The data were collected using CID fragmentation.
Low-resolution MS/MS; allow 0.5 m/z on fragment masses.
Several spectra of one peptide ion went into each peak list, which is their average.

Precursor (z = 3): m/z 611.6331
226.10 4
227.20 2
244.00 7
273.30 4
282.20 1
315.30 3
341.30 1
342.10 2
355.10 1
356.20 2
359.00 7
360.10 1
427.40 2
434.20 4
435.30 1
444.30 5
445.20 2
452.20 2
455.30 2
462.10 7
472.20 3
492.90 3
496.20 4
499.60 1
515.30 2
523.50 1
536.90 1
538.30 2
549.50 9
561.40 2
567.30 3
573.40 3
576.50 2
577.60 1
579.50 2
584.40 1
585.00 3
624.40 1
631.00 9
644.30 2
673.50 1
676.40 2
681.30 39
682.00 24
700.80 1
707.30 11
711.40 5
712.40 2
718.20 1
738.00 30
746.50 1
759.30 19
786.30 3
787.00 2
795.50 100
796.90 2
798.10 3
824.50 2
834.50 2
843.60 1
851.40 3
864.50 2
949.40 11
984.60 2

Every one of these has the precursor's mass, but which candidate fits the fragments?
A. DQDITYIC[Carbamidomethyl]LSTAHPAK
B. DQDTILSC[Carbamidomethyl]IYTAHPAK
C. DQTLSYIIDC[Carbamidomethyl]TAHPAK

A
Ion types: b and y; matched: 19 for A, 12 for B and 7 for C.

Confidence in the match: 99%
Labelled peaks: y3 at 315.30, y7 at 711.40, y8 at 824.50, y9 at 984.60, y9++ at 492.90, y10++ at 549.50, y11++ at 631.00, y12++ at 681.30, y13++ at 738.00, y14++ at 795.50, b2 at 244.00, b3 at 359.00, b4 at 472.20, y4-H2O at 434.20, b2-H2O at 226.10, b3-NH3 at 342.10, b8-H2O++ at 496.20, b3 isotope at 360.10, y4-H2O isotope at 435.30, y7 isotope at 712.40